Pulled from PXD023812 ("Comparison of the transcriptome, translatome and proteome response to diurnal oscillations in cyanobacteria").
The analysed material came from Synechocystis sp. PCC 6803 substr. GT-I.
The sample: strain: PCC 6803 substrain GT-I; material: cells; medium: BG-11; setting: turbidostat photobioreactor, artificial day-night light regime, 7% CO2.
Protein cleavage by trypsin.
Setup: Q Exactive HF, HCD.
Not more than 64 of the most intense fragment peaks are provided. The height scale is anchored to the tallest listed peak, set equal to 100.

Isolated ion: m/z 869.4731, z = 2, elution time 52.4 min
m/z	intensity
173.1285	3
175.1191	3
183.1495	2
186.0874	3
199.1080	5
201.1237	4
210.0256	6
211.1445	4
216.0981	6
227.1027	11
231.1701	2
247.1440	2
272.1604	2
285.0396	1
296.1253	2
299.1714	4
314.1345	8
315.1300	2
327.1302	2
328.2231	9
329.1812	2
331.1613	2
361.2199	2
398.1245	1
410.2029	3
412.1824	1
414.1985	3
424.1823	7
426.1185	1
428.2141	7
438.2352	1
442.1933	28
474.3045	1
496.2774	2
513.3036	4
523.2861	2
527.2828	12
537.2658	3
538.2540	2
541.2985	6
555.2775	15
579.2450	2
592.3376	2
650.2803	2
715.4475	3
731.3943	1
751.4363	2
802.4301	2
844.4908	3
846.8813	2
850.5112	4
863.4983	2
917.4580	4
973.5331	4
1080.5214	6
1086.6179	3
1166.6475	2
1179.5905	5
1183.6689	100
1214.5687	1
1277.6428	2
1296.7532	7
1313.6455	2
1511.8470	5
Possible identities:
1. PESQIPIEELQLSVR (very strong, 99%)
Mods: none | Precursor mass error: +0.5 ppm | Intensity explained: 72% | Bond coverage: 11 of 14 | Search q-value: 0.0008 | Specificity: one end was not made by the enzyme | Order not fixed by the main ion series: P1-E2, L10-Q11, S13-V14
Ion assignments:
173.1285	3	int LS-CO
175.1191	3	y1
183.1495	2	int IP-CO
186.0874	3	?
199.1080	5	a2
201.1237	4	int LS
210.0256	6	?
211.1445	4	int IP
216.0981	6	int SQ
227.1027	11	b2
231.1701	2	?
247.1440	2	?
272.1604	2	?
285.0396	1	?
296.1253	2	b3-H2O
299.1714	4	?
314.1345	8	b3
315.1300	2	?
327.1302	2	?
328.2231	9	?
329.1812	2	int SQI
331.1613	2	?
361.2199	2	y3
398.1245	1	?
410.2029	3	?
412.1824	1	?
414.1985	3	a4
424.1823	7	b4-H2O
426.1185	1	?
428.2141	7	?
438.2352	1	?
442.1933	28	b4
474.3045	1	y4
496.2774	2	?
513.3036	4	?
523.2861	2	?
527.2828	12	a5
537.2658	3	b5-H2O
538.2540	2	b5-NH3
541.2985	6	?
555.2775	15	b5
579.2450	2	?
592.3376	2	y10++
650.2803	2	?
715.4475	3	y6
731.3943	1	?
751.4363	2	?
802.4301	2	?
844.4908	3	y7
846.8813	2	?
850.5112	4	?
863.4983	2	?
917.4580	4	?
973.5331	4	y8
1080.5214	6	?
1086.6179	3	y9
1166.6475	2	y10-NH3
1179.5905	5	?
1183.6689	100	y10
1214.5687	1	?
1277.6428	2	?
1296.7532	7	y11
1313.6455	2	?
1511.8470	5	y13